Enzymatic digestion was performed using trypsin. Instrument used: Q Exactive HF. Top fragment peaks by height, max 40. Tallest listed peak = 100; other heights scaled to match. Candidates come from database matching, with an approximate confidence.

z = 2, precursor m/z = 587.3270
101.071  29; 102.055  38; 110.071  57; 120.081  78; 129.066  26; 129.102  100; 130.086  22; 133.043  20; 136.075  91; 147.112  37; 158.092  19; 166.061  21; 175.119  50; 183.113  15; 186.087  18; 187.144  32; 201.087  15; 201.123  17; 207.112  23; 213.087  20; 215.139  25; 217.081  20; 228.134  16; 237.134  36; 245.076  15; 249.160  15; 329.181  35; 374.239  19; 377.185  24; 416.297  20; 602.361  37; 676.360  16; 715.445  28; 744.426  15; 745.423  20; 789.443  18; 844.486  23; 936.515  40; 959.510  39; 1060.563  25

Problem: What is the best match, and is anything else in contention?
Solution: {"LTDELADLKR": "very strong"}

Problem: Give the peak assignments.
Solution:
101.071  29 ?; 102.055  38 imm E; 110.071  57 ?; 120.081  78 ?; 129.066  26 ?; 129.102  100 ?; 130.086  22 ?; 133.043  20 ?; 136.075  91 ?; 147.112  37 ?; 158.092  19 y1-17; 166.061  21 ?; 175.119  50 y1; 183.113  15 ?; 186.087  18 ?; 187.144  32 a2; 201.087  15 ?; 201.123  17 ?; 207.112  23 ?; 213.087  20 ?; 215.139  25 b2; 217.081  20 ?; 228.134  16 ?; 237.134  36 ?; 245.076  15 ?; 249.160  15 ?; 329.181  35 ?; 374.239  19 ?; 377.185  24 ?; 416.297  20 y3; 602.361  37 y5; 676.360  16 ?; 715.445  28 y6; 744.426  15 ?; 745.423  20 ?; 789.443  18 ?; 844.486  23 y7; 936.515  40 ?; 959.510  39 y8; 1060.563  25 y9

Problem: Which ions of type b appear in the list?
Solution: b2.

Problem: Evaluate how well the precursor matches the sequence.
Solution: Expected m/z 587.3273; deviation -0.6 ppm.